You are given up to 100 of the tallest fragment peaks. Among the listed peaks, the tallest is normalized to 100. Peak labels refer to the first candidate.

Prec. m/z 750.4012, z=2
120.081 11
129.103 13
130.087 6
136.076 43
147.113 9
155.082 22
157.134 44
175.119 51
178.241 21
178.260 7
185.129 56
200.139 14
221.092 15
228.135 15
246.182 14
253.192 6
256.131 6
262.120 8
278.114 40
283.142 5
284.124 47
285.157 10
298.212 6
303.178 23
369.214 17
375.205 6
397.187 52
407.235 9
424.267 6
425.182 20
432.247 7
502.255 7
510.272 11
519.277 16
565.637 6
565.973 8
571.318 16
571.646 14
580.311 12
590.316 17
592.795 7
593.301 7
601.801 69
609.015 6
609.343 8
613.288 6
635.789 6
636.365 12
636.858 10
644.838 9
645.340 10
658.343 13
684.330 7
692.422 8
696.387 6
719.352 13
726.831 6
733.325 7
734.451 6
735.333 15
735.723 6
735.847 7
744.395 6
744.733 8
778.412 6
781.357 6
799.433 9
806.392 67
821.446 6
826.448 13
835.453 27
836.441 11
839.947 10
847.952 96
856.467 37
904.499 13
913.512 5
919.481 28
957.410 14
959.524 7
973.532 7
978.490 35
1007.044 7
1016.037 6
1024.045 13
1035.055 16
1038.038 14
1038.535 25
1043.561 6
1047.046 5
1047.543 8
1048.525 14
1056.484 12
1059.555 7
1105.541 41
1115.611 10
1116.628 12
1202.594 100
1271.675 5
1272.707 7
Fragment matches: {"y1": 147.11, "y2": 246.18, "y4": 432.25, "y5": 519.28, "y6": 590.32, "y7": 719.35, "y8": 806.39, "y9": 919.48, "y10": 1048.53, "y11": 1105.54, "y12": 1202.59, "y12++": 601.80, "y13++": 658.34, "b2": 185.13, "b3": 298.21, "y1-H2O": 129.10, "y1-NH3": 130.09, "y5-NH3": 502.26, "y12-H2O++": 592.80, "a2": 157.13, "internal PGE": 284.12, "internal PGEISQ(deam)": 613.29, "y12-H2O++ M+1": 593.30}
First choice: ALLPGEISQ(deam)ASGEVK
Chance of being right: 0.99
Calculated mass: 1498.7879 Da; Error: -0.0 ppm; Explained intensity: 36%; Bond coverage: 12 of 14; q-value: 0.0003; Protein's organism: Moorella thermoacetica

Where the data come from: Organism(s): Moorella thermoacetica ATCC 39073. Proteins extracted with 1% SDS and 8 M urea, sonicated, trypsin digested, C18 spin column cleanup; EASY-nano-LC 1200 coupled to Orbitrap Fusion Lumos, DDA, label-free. Conditions of this sample: strain: ATCC 39073. Protein cleavage by trypsin. These are HCD spectra acquired on Orbitrap Fusion Lumos.